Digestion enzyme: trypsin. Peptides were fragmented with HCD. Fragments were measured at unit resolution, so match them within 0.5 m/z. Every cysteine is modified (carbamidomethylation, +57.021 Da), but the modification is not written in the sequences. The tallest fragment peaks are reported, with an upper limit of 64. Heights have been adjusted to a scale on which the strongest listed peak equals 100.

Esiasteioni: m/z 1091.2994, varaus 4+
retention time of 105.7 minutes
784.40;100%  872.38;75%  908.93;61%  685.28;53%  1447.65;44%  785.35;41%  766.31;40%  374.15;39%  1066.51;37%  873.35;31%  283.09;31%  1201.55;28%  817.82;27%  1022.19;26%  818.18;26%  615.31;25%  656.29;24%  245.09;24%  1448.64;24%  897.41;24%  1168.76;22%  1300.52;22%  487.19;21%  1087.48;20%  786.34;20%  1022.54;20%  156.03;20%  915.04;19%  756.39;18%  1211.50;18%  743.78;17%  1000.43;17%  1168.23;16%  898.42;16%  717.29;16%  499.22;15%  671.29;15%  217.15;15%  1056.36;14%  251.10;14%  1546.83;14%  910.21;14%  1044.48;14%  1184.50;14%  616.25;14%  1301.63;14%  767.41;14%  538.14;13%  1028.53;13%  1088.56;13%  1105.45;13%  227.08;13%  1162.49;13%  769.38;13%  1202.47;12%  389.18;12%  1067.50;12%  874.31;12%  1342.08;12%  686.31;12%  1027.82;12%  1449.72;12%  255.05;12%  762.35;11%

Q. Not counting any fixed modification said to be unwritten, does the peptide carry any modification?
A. No, none.

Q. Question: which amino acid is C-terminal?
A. H, that is, histidine.

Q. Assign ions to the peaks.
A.
y1	156.03
y2	227.08
y3	374.15
y7	872.38
y8	1000.43
y9	1087.48
y10	1201.55
y11	1300.52
y12	1447.65
y13	1546.83
y18^2	1105.45
y19^2	1162.49
y20^2	1211.50
y22^2	1342.08
b2	251.10
b5	538.14
b6	685.28
b7	784.40
b10	1066.51
y10-17	1184.50
b7-18	766.31
a7	756.39
b6 iso1	686.31
b7-18 iso1	767.41
b7 iso1	785.35
y7 iso1	873.35
b10 iso1	1067.50
y9 iso1	1088.56
y10 iso1	1202.47
y11 iso1	1301.63
y12 iso1	1448.64

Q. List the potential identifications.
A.
* LHTDAFVPGQPFELQFLVLENEYQVFVNSKPICQFAH | 98%